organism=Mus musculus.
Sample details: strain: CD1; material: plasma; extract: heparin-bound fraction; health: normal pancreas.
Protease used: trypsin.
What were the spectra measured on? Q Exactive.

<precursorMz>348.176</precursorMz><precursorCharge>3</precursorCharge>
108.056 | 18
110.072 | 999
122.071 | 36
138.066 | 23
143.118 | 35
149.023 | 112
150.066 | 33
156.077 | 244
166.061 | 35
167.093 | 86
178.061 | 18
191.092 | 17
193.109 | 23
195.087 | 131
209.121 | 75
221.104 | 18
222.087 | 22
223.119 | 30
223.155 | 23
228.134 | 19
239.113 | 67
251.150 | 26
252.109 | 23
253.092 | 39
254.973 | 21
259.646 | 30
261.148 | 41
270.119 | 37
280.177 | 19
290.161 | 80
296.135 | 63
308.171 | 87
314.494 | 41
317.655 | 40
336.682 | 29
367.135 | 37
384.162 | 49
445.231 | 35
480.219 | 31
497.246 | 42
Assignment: THGLHLNNH
Reliability: firm, 99%
Other contenders: none
Modifications: none
Chemical formula: C44H67N17O13
Explained intensity: 76%
Cleavages seen: 8 of 8
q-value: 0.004
Measured neutral mass: 1041.506 Da
Termini: one end was not made by the enzyme
Residues whose order the peaks leave open: none
What each peak is:
108.056 | 18 <?>
110.072 | 999 <imm H>
122.071 | 36 <?>
138.066 | 23 <y(1)-H2O>
143.118 | 35 <?>
149.023 | 112 <?>
150.066 | 33 <?>
156.077 | 244 <y(1)>
166.061 | 35 <?>
167.093 | 86 <HG-CO internal>
178.061 | 18 <?>
191.092 | 17 <?>
193.109 | 23 <?>
195.087 | 131 <HG internal>
209.121 | 75 <?>
221.104 | 18 <b(2)-H2O>
222.087 | 22 <?>
223.119 | 30 <?>
223.155 | 23 <LH-CO internal>
228.134 | 19 <LN internal>
239.113 | 67 <b(2)>
251.150 | 26 <LH internal>
252.109 | 23 <y(2)-H2O>
253.092 | 39 <y(2)-NH3>
254.973 | 21 <?>
259.646 | 30 <?>
261.148 | 41 <?>
270.119 | 37 <y(2)>
280.177 | 19 <?>
290.161 | 80 <?>
296.135 | 63 <b(3)>
308.171 | 87 <HGL internal>
314.494 | 41 <y(8)^3>
317.655 | 40 <y(5)^2>
336.682 | 29 <?>
367.135 | 37 <y(3)-NH3>
384.162 | 49 <y(3)>
445.231 | 35 <HGLH internal>
480.219 | 31 <y(4)-NH3>
497.246 | 42 <y(4)>